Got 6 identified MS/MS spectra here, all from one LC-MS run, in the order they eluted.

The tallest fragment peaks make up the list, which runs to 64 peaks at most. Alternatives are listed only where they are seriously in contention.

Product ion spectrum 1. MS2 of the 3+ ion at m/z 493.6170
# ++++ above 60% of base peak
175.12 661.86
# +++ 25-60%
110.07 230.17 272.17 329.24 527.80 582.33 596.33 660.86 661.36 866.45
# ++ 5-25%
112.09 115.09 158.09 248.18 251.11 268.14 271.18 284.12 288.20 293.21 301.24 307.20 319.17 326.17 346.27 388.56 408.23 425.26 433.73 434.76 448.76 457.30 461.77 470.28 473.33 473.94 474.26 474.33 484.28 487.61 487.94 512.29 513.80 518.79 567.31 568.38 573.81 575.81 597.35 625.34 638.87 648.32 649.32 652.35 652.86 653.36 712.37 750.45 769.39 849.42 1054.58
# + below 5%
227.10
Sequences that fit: {"[TMT6plex]-VQRPGEASHLR": "99%"}
Theoretical neutral mass: 1477.8316 Da; Share of listed intensity explained: 55%
Fragment annotation: {"H immonium": 110.07, "R-17 immonium": 112.09, "y1-17": 158.09, "y1": 175.12, "cleaved tag": 230.17, "y2-17": 271.18, "internal-PGE": 284.12, "y2": 288.20, "a1": 301.24, "b3^2": 307.20, "b1": 329.24, "y3-17": 408.23, "y3": 425.26, "y8^2": 433.73, "b6^2": 448.76, "b2": 457.30, "b7^2": 484.28, "p-18^3": 487.61, "p-17^3": 487.94, "y4": 512.29, "b8-18^2": 518.79, "b8^2": 527.80, "y10^2": 575.81, "b9^2": 596.33, "y6": 712.37, "b5-17": 750.45, "y7": 769.39, "y8-17": 849.42, "y8": 866.45, "b8": 1054.58}

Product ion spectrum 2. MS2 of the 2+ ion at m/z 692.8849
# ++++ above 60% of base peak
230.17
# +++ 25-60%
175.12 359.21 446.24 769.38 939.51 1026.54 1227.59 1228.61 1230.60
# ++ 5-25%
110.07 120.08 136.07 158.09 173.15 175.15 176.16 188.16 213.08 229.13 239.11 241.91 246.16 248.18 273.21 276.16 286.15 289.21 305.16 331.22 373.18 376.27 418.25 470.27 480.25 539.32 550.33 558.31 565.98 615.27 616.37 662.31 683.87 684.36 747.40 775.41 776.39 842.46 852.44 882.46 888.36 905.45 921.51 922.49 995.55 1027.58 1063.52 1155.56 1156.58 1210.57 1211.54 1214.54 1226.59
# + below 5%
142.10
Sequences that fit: {"[TMT6plex]-ESPPEILSGAR": "99%"}
Theoretical neutral mass: 1383.7561 Da; Share of listed intensity explained: 50%
Fragment annotation: {"y1-17": 158.09, "y1": 175.12, "y2-17": 229.13, "cleaved tag": 230.17, "y2": 246.16, "y3-17": 286.15, "a1": 331.22, "b1": 359.21, "y4-17": 373.18, "a2": 418.25, "b2": 446.24, "y9^2": 470.27, "y6": 616.37, "p-18^2": 683.87, "p-17^2": 684.36, "b5": 769.38, "y8": 842.46, "b6": 882.46, "y9-18": 921.51, "y9-17": 922.49, "y9": 939.51, "b7": 995.55, "y10": 1026.54}

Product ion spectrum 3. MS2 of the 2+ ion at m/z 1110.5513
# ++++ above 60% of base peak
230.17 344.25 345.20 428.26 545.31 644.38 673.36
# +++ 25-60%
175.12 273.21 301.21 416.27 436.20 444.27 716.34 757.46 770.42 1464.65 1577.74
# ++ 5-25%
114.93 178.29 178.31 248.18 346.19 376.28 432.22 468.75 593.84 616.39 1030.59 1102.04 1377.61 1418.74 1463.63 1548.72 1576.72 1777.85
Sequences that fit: {"[TMT6plex]-DVTVLSMAEEQDLQQER": "99%"}
Theoretical neutral mass: 2219.0943 Da; Share of listed intensity explained: 54%
Fragment annotation: {"y1": 175.12, "cleaved tag": 230.17, "b1": 345.20, "a2": 416.27, "y3": 432.22, "b2": 444.27, "b3": 545.31, "a4": 616.39, "b4": 644.38, "y5": 673.36, "b5": 757.46, "p-17^2": 1102.04, "y12": 1463.63, "y13": 1576.72, "y13 M+1": 1577.74}

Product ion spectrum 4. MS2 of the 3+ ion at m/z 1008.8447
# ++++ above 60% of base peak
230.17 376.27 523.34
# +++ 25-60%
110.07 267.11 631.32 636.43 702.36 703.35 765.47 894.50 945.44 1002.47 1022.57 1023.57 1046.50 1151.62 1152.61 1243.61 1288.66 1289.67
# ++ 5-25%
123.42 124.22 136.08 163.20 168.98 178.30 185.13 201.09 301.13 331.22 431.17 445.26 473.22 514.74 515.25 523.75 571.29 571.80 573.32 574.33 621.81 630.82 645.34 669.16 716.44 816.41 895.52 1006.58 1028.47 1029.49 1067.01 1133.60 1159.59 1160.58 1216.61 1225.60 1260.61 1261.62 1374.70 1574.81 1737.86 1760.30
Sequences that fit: {"[TMT6plex]-TNGAENETLTLAEYHEQEEIFK[TMT6plex]": "99%"}
Theoretical neutral mass: 3023.5130 Da; Share of listed intensity explained: 63%
Fragment annotation: {"H immonium": 110.07, "Y immonium": 136.08, "internal-LA": 185.13, "internal-AE": 201.09, "cleaved tag": 230.17, "internal-HE": 267.11, "internal-YH": 301.13, "b1": 331.22, "y1": 376.27, "b2": 445.26, "y2": 523.34, "b4": 573.32, "y3": 636.43, "b5": 702.36, "y4": 765.47, "b6": 816.41, "y5": 894.50, "b7": 945.44, "y6": 1022.57, "y6 M+1": 1023.57, "b8-18": 1028.47, "b8-17": 1029.49, "b8": 1046.50, "y7-18": 1133.60, "y7": 1151.62, "b9": 1159.59, "b10-17": 1243.61, "b10": 1260.61, "b10 M+1": 1261.62, "y8": 1288.66, "y8 M+1": 1289.67}

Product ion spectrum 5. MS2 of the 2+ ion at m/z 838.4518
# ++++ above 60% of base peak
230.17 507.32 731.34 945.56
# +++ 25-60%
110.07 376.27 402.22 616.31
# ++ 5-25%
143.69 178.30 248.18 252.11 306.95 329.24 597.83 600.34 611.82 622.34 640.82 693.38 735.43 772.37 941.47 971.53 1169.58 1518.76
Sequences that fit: {"[TMT6plex]-GDVDDPLLDMK[TMT6plex]": "99%"}
Theoretical neutral mass: 1674.8904 Da; Share of listed intensity explained: 71%
Fragment annotation: {"cleaved tag": 230.17, "y1": 376.27, "b2": 402.22, "y2": 507.32, "b4": 616.31, "y3": 622.34, "b5": 731.34, "y4": 735.43, "b7": 941.47, "y6": 945.56, "b9": 1169.58}

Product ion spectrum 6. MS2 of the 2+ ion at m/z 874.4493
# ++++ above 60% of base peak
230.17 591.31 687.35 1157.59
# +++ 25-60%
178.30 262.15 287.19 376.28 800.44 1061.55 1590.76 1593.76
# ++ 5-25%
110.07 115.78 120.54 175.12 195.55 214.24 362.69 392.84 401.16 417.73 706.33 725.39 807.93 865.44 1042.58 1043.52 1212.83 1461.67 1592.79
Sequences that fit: {"[TMT6plex]-GPSTDLLEDLSESR": "99%"}
Theoretical neutral mass: 1746.8839 Da; Share of listed intensity explained: 64%
Fragment annotation: {"y1": 175.12, "cleaved tag": 230.17, "y2": 262.15, "b1": 287.19, "internal-PSTD": 401.16, "y5": 591.31, "b5": 687.35, "y6": 706.33, "b6": 800.44, "p-18^2": 865.44, "y9-18": 1043.52, "y9": 1061.55, "b9": 1157.59}

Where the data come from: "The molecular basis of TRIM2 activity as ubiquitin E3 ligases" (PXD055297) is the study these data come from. The study's record names Homo sapiens and Mus musculus. The study identifies ubiquitination substrates of the E3 ligase TRIM2 with ubiquitin-specific proximity labelling and TMT proteomics in transfected HEK293-T cells, maps TMEM106B ubiquitination sites and interactors, and profiles the full proteome of wild type versus TRIM2/TRIM3 double knockout mouse stem cell-derived neurons. Conditions of this sample: method: TMT isobaric labelling, high pH reversed-phase fractionation, nanoLC-MS/MS DDA; fraction: fraction 7. The peptides come from proteins digested with trypsin. The spectra were recorded with HCD fragmentation.